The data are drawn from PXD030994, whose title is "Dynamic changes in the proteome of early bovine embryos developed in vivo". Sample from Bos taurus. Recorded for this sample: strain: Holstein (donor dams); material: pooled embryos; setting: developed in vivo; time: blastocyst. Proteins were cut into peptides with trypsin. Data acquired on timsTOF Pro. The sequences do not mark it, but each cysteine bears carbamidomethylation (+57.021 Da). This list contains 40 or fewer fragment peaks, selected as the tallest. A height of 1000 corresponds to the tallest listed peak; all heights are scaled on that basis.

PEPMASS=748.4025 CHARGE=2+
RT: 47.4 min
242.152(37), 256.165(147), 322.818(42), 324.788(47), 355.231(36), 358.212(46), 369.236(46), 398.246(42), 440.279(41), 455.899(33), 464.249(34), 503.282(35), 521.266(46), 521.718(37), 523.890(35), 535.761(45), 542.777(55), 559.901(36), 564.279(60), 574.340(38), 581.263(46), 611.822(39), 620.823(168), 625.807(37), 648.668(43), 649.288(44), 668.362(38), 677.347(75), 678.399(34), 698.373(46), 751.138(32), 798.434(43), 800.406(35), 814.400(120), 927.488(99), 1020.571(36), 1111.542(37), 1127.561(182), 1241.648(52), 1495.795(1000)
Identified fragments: b3 256.165, b5 440.279, y8++ 464.249, y10++ 564.279, y11-H2O++ 611.822, y11++ 620.823, y12-H2O++ 668.362, y6 677.347, y7 814.400, y8 927.488, y10 1127.561, prec 1495.795
Peptide: AALLAELHSENLSK
Match probability: 90%
Mass error: -9.2 ppm
Share of listed intensity explained: 64%
Backbone bonds with an ion: 6 of 13
Organism: Bos taurus